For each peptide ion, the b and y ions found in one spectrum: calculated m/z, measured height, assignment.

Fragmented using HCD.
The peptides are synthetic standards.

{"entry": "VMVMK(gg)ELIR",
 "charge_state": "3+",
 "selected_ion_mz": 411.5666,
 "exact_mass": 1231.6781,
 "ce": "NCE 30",
 "m_z": [175.119,231.116,288.203,330.185,386.737,401.287,452.258,501.792,530.330,567.312,772.468,903.508,1002.576],
 "RelativeIntensity": [380,879,480,140,170,529,509,130,969,80,999,849,110],
 "assignment": ["y_1","b_2","y_2","b_3","y_5^2","y_3","y_6^2","y_7^2","y_4","y_8^2","y_5","y_6","y_7"]}

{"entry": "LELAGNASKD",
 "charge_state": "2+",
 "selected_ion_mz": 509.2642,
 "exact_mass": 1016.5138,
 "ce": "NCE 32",
 "m_z": [134.045,243.134,262.140,349.172,356.218,388.201,420.209,534.252,591.273,662.310,775.394,904.437],
 "RelativeIntensity": [30,999,120,180,110,30,110,70,410,609,909,230],
 "assignment": ["y_1","b_2","y_2","y_3","b_3","y_8^2","y_4","y_5","y_6","y_7","y_8","y_9"]}

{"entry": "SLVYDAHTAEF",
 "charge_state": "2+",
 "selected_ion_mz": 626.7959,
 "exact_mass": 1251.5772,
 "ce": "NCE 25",
 "m_z": [166.086,201.123,295.129,300.192,463.255,477.204,526.738,544.256,604.273,675.310,786.378,790.337,953.400,958.463,1052.468,1087.505],
 "RelativeIntensity": [270,999,40,320,20,10,110,20,50,80,20,170,579,50,380,130],
 "assignment": ["y_1","b_2","y_2","b_3","b_4","y_8^2","y_9^2","b_10^2","y_5","y_6","b_7","y_7","y_8","b_9","y_9","b_10"]}

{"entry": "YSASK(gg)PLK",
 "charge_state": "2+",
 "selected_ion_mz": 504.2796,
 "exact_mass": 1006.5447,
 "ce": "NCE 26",
 "m_z": [147.113,251.103,260.197,322.140,343.713,357.250,379.232,409.172,422.748,599.388,651.310,686.420,757.457,844.489,861.446],
 "RelativeIntensity": [120,450,20,20,20,400,110,20,90,130,80,410,999,789,50],
 "assignment": ["y_1","b_2","y_2","b_3","y_5^2","y_3","y_6^2","b_4","y_7^2","y_4","b_5","y_5","y_6","y_7","b_7"]}

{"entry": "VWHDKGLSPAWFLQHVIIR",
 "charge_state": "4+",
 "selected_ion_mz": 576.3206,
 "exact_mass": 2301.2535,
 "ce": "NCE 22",
 "m_z": [286.155,401.287,460.603,462.240,489.614,546.285,601.642,606.356,627.356,641.875,673.043,690.401,712.859,733.917,735.069,923.473],
 "RelativeIntensity": [210,53,368,210,53,53,105,105,105,53,999,368,105,105,105,105],
 "assignment": ["b_2","y_3","y_11^3","b_8^2","y_12^3","b_10^2","b_15^3","y_9^2","y_16^3","y_10^2","y_17^3","y_11^2","b_12^2","y_12^2","y_18^3","b_8"]}

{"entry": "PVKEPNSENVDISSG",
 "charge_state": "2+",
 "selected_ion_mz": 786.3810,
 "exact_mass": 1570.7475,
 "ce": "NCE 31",
 "m_z": [163.071,197.128,250.103,325.223,363.187,441.222,454.266,478.214,498.243,547.777,577.283,605.291,661.833,665.362,688.320,691.326,705.349,748.865,752.394,881.436,995.479,1094.548,1118.496,1209.575,1322.659,1375.634,1409.691],
 "RelativeIntensity": [130,130,220,70,50,10,190,20,90,80,20,999,130,60,20,10,90,20,30,80,80,120,40,250,120,30,20],
 "assignment": ["y_2","b_2","y_3","b_3","y_4","b_8^2","b_4","y_5","b_9^2","b_10^2","y_6","b_11^2","b_12^2","b_6","y_13^2","y_7","b_13^2","b_14^2","b_7","b_8","b_9","b_10","y_11","b_11","b_12","y_13","b_13"]}

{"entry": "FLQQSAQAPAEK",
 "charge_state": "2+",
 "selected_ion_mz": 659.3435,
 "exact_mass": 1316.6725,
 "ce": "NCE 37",
 "m_z": [147.113,261.160,276.155,347.193,389.218,444.245,515.282,643.341,714.378,801.410,929.469,1057.527],
 "RelativeIntensity": [80,140,130,90,70,999,300,60,90,180,60,20],
 "assignment": ["y_1","b_2","y_2","y_3","b_3","y_4","y_5","y_6","y_7","y_8","y_9","y_10"]}

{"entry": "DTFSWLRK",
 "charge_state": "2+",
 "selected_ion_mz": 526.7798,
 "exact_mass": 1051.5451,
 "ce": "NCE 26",
 "m_z": [147.113,217.082,301.692,303.214,345.208,364.150,416.298,418.742,451.182,453.727,469.266,602.377,689.409,836.478,906.447],
 "RelativeIntensity": [130,360,20,110,70,70,220,999,110,20,679,370,809,470,90],
 "assignment": ["y_1","b_2","y_4^2","y_2","y_5^2","b_3","y_3","y_6^2","b_4","b_7^2","y_7^2","y_4","y_5","y_6","b_7"]}

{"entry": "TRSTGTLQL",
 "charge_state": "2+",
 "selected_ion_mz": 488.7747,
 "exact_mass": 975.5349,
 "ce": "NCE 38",
 "m_z": [132.102,258.156,260.160,302.656,345.188,446.236,503.257,604.305,717.389,845.448],
 "RelativeIntensity": [260,60,60,30,40,40,140,999,360,120],
 "assignment": ["y_1","b_2","y_2","b_6^2","b_3","b_4","b_5","b_6","b_7","b_8"]}

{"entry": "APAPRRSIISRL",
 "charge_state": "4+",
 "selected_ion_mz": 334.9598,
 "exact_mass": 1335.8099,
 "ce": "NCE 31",
 "m_z": [132.102,169.097,288.203,366.568,375.235,390.247,422.598,422.772,488.319,549.349,584.867,601.403,688.435],
 "RelativeIntensity": [20,90,10,130,110,380,999,30,90,50,40,40,50],
 "assignment": ["y_1","b_2","y_2","y_9^3","y_3","y_10^3","y_11^3","y_7^2","y_4","y_9^2","y_10^2","y_5","y_6"]}

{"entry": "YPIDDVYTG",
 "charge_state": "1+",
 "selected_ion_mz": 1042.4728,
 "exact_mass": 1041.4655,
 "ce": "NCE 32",
 "m_z": [261.123,374.207,489.234,604.261,703.330,866.393],
 "RelativeIntensity": [649,180,370,999,639,100],
 "assignment": ["b_2","b_3","b_4","b_5","b_6","b_7"]}

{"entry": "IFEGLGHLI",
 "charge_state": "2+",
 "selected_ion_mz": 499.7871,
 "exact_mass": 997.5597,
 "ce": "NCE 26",
 "m_z": [132.102,245.186,261.160,377.698,382.245,390.202,434.240,439.266,443.245,447.224,552.350,609.372,738.414,754.388,867.472,885.483],
 "RelativeIntensity": [20,30,539,30,60,80,40,140,120,40,60,470,999,100,40,519],
 "assignment": ["y_1","y_2","b_2","b_7^2","y_3","b_3","b_8^2","y_4","y_8^2","b_4","y_5","y_6","y_7","b_7","b_8","y_8"]}

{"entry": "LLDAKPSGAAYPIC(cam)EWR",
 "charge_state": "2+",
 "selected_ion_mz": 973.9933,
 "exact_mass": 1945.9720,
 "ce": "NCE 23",
 "m_z": [175.119,227.175,342.202,361.198,413.239,541.334,638.387,650.271,703.830,725.419,767.877,782.441,803.396,853.478,860.408,860.909,917.451,924.515,1023.472,1087.578,1094.509,1165.546,1222.567,1309.599,1406.652,1534.747,1586.788],
 "RelativeIntensity": [30,50,170,50,250,180,10,20,20,20,120,20,260,40,150,100,20,40,50,70,40,20,40,30,999,20,30],
 "assignment": ["y_1","b_2","b_3","y_2","b_4","b_5","b_6","y_4","y_12^2","b_7","y_13^2","b_8","y_14^2","b_9","y_6","y_15^2","y_16^2","b_10","y_7","b_11","y_8","y_9","y_10","y_11","y_12","y_13","b_15"]}

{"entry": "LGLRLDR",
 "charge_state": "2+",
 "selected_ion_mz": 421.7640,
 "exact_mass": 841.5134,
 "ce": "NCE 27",
 "m_z": [171.113,175.119,280.169,284.197,290.146,336.711,365.222,403.230,440.298,553.382,668.409],
 "RelativeIntensity": [90,999,30,10,30,50,110,140,70,30,929],
 "assignment": ["b_2","y_1","y_4^2","b_3","y_2","y_5^2","y_6^2","y_3","b_4","b_5","b_6"]}